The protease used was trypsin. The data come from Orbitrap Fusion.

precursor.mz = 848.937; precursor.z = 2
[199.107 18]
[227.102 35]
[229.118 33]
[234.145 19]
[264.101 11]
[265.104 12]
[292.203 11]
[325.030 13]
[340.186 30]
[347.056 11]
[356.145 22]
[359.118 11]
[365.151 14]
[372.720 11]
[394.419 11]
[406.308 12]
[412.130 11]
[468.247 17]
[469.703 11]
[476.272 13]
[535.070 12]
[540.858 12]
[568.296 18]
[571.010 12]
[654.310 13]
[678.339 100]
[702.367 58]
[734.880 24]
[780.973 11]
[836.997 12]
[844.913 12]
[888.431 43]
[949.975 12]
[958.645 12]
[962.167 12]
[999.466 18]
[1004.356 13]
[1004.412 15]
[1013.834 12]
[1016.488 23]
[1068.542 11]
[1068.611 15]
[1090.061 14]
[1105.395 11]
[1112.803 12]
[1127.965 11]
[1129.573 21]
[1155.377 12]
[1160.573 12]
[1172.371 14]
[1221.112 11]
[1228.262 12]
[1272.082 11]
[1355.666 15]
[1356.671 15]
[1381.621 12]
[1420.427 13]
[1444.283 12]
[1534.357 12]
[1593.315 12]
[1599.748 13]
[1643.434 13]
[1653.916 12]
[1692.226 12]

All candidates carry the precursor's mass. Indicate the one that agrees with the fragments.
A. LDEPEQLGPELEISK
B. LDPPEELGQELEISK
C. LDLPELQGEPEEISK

Choose C, LDLPELQGEPEEISK. Matching b and y ions: 4 for A, 4 for B and 11 for C.

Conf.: confident, 99%
Ions assigned: 229.12 is b2 | 234.15 is y2 | 340.19 is internal-LPE | 356.15 is internal-EPE | 468.25 is internal-PELQ | 476.27 is y4 | 568.30 is b5 | 654.31 is internal-PELQGE | 678.34 is y12^2+ | 702.37 is y6 | 734.88 is y13^2+ | 888.43 is y8 | 999.47 is y9-NH3 | 1016.49 is y9 | 1129.57 is y10 | 1355.67 is y12 | 1356.67 is y12 iso1